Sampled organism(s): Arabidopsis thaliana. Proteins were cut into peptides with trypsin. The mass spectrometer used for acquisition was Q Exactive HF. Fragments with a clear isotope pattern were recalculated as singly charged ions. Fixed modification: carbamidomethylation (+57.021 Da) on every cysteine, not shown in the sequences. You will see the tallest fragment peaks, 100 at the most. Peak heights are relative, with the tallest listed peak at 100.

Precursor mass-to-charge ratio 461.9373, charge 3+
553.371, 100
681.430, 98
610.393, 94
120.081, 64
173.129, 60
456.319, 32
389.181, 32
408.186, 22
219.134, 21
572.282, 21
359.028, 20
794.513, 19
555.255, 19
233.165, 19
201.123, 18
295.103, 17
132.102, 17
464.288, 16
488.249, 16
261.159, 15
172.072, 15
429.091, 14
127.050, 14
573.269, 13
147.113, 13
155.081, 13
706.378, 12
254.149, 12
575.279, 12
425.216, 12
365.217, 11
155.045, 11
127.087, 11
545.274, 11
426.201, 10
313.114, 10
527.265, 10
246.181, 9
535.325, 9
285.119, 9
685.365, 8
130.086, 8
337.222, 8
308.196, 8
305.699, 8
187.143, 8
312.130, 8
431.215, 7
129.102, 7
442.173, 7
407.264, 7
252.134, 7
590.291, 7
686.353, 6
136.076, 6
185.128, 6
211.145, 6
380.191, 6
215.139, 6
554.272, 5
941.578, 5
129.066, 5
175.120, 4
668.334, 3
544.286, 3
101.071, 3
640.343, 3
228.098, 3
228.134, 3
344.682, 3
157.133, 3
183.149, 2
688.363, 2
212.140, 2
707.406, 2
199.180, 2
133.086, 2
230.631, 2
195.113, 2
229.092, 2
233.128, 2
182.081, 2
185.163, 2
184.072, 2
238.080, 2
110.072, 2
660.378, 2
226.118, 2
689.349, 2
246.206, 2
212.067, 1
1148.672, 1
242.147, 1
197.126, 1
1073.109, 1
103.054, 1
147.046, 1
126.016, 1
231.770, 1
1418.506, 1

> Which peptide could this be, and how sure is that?
GNGTIFLAGPPLVK
Estimated confidence: near certain
Lower-ranked matches: -

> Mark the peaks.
[(147.113, "y1"), (246.181, "y2"), (456.319, "y4"), (553.371, "y5"), (610.393, "y6"), (305.699, "y6 2+"), (681.430, "y7"), (794.513, "y8"), (941.578, "y9"), (172.072, "b2"), (229.092, "b3"), (590.291, "b6"), (129.102, "y1-H2O"), (130.086, "y1-NH3"), (155.045, "b2-NH3"), (212.067, "b3-NH3"), (312.130, "b4-H2O"), (313.114, "b4-NH3"), (425.216, "b5-H2O"), (426.201, "b5-NH3"), (572.282, "b6-H2O"), (573.269, "b6-NH3"), (685.365, "b7-H2O"), (686.353, "b7-NH3"), (101.071, "int AG-CO"), (127.087, "int GP-CO"), (129.066, "int AG"), (155.081, "int GP"), (157.133, "int LA-CO"), (183.149, "int PL-CO"), (185.128, "int LA"), (187.143, "int TI-CO"), (195.113, "int PP"), (197.126, "int TI-H2O"), (211.145, "int PL"), (215.139, "int TI"), (226.118, "int AGP"), (233.165, "int IF-CO"), (252.134, "int GPP"), (261.159, "int IF"), (308.196, "int PPL"), (365.217, "int GPPL"), (407.264, "int PPLV"), (120.081, "imm F")]

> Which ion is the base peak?
The ion y5 accounts for m/z 553.371: the last 5 residues (PPLVK), charge 1+.

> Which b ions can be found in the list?
b2, b3 and b6.

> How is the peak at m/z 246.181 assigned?
You are looking at y2 at m/z 246.181, which corresponds to the last 2 residues (VK), charge 1+.